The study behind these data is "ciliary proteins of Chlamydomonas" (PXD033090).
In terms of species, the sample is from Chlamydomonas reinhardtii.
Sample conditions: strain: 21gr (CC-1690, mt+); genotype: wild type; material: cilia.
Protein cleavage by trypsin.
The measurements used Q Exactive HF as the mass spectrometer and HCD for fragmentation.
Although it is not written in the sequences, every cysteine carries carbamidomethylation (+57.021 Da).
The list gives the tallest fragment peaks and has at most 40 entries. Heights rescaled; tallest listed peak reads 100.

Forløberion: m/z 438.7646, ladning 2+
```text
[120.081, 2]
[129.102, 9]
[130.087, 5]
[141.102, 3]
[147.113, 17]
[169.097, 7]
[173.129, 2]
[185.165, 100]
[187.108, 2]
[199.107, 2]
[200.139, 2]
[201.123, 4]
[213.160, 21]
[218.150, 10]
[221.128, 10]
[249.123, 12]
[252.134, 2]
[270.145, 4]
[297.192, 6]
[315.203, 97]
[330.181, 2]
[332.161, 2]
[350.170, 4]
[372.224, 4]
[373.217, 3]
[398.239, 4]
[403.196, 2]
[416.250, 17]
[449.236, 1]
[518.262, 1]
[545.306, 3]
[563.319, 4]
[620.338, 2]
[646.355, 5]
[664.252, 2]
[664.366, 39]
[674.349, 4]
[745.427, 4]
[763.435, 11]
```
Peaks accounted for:
* 147.11 = y1
* 218.15 = y2
* 315.20 = y3
* 416.25 = y4
* 563.32 = y5
* 664.37 = y6
* 763.44 = y7
* 213.16 = b2
* 129.10 = y1-H2O
* 130.09 = y1-NH3
* 200.14 = y2-H2O
* 201.12 = y2-NH3
* 297.19 = y3-H2O
* 398.24 = y4-H2O
* 545.31 = y5-H2O
* 646.36 = y6-H2O
* 745.43 = y7-H2O
* 373.22 = y7-H2O^2+
* 185.17 = a2
* 141.10 = internal-PA-CO
* 169.10 = internal-PA
* 199.11 = internal-TP
* 221.13 = internal-TF-CO
* 249.12 = internal-TF
* 252.13 = internal-TPA-H2O
* 270.15 = internal-TPA
* 332.16 = internal-TFT-H2O
* 350.17 = internal-TFT
* 449.24 = internal-VTFT
* 120.08 = imm. F
ID: IVTFTPAK, 0.99
Precursor error: +3.4 ppm | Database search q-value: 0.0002